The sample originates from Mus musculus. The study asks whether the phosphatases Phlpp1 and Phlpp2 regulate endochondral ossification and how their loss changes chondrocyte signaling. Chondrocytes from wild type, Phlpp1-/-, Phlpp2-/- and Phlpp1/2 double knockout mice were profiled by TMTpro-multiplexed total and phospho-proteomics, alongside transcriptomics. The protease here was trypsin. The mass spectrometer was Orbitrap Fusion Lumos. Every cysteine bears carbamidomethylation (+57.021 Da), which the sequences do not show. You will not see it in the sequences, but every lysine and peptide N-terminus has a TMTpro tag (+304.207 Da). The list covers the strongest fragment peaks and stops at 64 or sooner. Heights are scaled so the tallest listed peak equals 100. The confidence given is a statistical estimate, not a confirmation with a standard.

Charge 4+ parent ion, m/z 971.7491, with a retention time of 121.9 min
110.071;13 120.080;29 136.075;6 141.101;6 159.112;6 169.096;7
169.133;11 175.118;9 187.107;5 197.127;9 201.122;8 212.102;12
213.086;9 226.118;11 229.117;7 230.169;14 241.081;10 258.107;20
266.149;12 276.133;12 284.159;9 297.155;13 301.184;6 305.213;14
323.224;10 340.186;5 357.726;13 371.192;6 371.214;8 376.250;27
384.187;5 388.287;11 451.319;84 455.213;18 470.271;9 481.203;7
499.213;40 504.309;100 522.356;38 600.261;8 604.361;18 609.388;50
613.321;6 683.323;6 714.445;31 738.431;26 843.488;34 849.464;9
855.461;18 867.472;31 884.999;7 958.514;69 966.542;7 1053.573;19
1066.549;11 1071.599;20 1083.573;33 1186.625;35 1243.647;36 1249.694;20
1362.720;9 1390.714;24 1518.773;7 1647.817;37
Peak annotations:
- 120.080: imm. F
- 141.101: internal PA-CO
- 159.112: internal VS-CO
- 169.096: internal PA
- 169.133: internal PV-CO
- 187.107: internal VS
- 197.127: internal PV
- 201.122: internal DL-CO
- 213.086: internal DP
- 226.118: internal QP
- 229.117: internal DL
- 258.107: internal QE
- 266.149: internal PVS-H2O
- 276.133: internal FQ
- 284.159: internal PVS
- 297.155: internal PAGA
- 305.213: tag ion
- 340.186: internal PLE
- 371.192: internal QEL
- 376.250: b1
- 384.187: internal PAGAS
- 451.319: y1
- 455.213: internal PLED
- 499.213: internal PAGASD
- 504.309: b2
- 522.356: y2
- 609.388: y3
- 683.323: internal PLEDLD
- 714.445: b4
- 738.431: y4
- 843.488: b5
- 849.464: y5-H2O
- 867.472: y5
- 958.514: b6
- 966.542: y6
- 1053.573: y7
- 1071.599: b7
- 1186.625: b8
- 1243.647: b9
- 1249.694: y9
- 1362.720: a10
- 1390.714: b10
- 1518.773: b11
- 1647.817: b12
Sequences that fit: {"AQPLEDLDGFQELFQTPAGASDPVSVEESAK": "99%"}
Modified residues: only the fixed ones; Chemical formula: C159[13C]14H269N37[15N]4O59; Theoretical neutral mass: 3882.9660 Da; Mass error: +0.3 ppm; Share of listed intensity explained: 81%; Bonds covered: 19 of 30; Protein: Proliferation marker protein Ki-67 (Mki67, E9PVX6); Location: 1909-1939; Protein's organism: Mus musculus